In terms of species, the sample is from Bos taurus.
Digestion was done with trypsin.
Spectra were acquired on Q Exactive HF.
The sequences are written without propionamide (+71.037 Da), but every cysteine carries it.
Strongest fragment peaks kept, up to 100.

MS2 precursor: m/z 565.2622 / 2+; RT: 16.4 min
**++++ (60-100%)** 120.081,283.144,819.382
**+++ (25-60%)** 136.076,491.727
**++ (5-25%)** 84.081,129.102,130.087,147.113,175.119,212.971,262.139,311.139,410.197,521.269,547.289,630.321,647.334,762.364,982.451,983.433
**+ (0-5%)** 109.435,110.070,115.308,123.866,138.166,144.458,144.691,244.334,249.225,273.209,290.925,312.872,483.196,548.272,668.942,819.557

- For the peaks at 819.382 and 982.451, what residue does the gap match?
  Measured gap 163.069 versus residue mass 163.063: a match to tyrosine (Y).

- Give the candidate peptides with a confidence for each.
  FYGDQEKDK
How sure: 99%

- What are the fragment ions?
  147.113	y1
262.139	y2
647.334	y5
762.364	y6
819.382	y7
410.197	y7(2+)
982.451	y8
491.727	y8(2+)
311.139	b2
483.196	b4
129.102	y1-18
130.087	y1-17
283.144	a2
84.081	imm. K-17
120.081	imm. F
136.076	imm. Y

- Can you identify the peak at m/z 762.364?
  The signal at m/z 762.364 corresponds to y6, namely the last 6 residues (DQEKDK), charge 1+.

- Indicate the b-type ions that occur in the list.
  b2 and b4.

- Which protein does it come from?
  Calreticulin (CALR, P52193), residues 56 to 64.